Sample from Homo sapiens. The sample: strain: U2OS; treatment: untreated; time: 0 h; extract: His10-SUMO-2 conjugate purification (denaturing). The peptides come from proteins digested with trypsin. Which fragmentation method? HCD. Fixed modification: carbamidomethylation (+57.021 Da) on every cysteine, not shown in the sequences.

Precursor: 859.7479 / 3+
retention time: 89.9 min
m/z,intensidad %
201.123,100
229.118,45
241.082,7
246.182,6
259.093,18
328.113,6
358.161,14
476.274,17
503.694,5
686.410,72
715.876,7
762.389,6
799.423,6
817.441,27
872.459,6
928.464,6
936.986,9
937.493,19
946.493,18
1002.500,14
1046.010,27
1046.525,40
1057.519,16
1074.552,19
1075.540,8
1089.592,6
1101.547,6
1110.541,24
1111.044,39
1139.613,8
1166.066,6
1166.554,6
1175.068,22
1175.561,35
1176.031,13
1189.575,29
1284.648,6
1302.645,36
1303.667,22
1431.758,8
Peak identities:
ion	m/z
a2	201.123
b2	229.118
EE-H2O internal	241.082
y2	246.182
EE internal	259.093
b3	358.161
y4	476.274
y6	686.410
y12++	715.876
y7	817.441
y15++	872.459
y16++	936.986
y16++ isotope	937.493
y8	946.493
y17++	1002.500
y18++	1046.010
y9-NH3	1057.519
y9	1074.552
y19-H2O++	1101.547
y19++	1110.541
y19++ isotope	1111.044
y20-H2O++	1166.066
y20++	1175.068
y20++ isotope	1175.561
y10	1189.575
y11-H2O	1284.648
y11	1302.645
Peptide: DLEESMEEALKLDQEMPLTEVK, 99%
Chemical formula: C109H181N25O42S2
Calculated mass: 2576.2237 Da
Precursor mass error: -0.7 ppm
Intensity explained: 82%
Taxon: Homo sapiens
Neutral mass: 2576.222 Da